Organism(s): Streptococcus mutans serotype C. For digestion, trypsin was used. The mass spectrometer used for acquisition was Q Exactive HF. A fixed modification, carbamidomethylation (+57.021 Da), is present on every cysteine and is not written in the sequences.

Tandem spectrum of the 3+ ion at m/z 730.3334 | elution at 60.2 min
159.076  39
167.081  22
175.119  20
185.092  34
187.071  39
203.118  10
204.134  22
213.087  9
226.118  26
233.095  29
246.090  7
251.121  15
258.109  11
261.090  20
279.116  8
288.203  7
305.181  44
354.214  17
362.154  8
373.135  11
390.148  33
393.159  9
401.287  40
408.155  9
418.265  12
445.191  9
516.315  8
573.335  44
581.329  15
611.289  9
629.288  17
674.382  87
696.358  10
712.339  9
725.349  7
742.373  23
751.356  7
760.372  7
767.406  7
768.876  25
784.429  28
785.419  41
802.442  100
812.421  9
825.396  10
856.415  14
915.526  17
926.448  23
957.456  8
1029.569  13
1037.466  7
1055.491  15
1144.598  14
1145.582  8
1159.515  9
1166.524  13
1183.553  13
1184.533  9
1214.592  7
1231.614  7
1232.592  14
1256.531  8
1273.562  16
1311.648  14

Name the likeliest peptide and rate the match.
EMFMNPQKQETEDYITGK
Confidence in the match: very strong

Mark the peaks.
204.134 → y2
233.095 → a2
261.090 → b2
305.181 → y3
354.214 → internal PQK
390.148 → b3-H2O
393.159 → internal FMN
408.155 → b3
418.265 → y4
581.329 → y5
696.358 → y6
760.372 → y13-NH3++
768.876 → y13++
825.396 → y7
926.448 → y8
1037.466 → y9-H2O
1055.491 → y9
1166.524 → y10-NH3
1183.553 → y10
1311.648 → y11
Probably co-isolated: DAADKQLNTSDNIQTGDLLR, 3+, precursor 730.03. Ions: y1 175.119, b2 187.071, b3 258.109, y2 288.203, b4 373.135, y3 401.287, y4 516.315, y5 573.335, b6 629.288, y6 674.382, b7 742.373, y7 802.442, b8 856.415, y8 915.526, y9 1029.569, y10 1144.598, b11 1159.515, b12 1273.562